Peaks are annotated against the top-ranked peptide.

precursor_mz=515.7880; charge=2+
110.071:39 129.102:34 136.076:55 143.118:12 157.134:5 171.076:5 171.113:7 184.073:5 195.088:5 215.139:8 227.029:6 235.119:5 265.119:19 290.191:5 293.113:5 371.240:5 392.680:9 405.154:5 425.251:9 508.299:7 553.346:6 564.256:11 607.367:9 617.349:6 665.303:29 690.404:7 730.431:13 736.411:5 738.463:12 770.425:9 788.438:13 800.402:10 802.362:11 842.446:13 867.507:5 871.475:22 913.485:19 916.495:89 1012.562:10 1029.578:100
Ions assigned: 425.251 (y4); 553.346 (y5 +K); 738.463 (y7 +GK); 867.507 (y8 +E); 293.113 (b2 +YE); 800.402 (b7); 265.119 (a2); 371.240 (GKKG internal); 110.071 (imm(H)); 136.076 (imm(Y))
Top candidate: YEGKKGHVL
Est. probability: 99%
Also possible: -
Elemental formula: C47H75N13O13
Precursor error: +0.7 ppm
Taxon: Homo sapiens
Neutral mass: 1029.561 Da

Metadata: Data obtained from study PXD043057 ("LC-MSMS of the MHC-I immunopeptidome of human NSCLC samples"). Organism of origin: Homo sapiens. Experimental condition: material: lung tumor tissue; clinical group: non-small cell lung carcinoma; extract: MHC class I immunoprecipitation (W6/32), eluted peptides. The peptides were measured without protease digestion. The experiment used orbitrap as its mass spectrometer.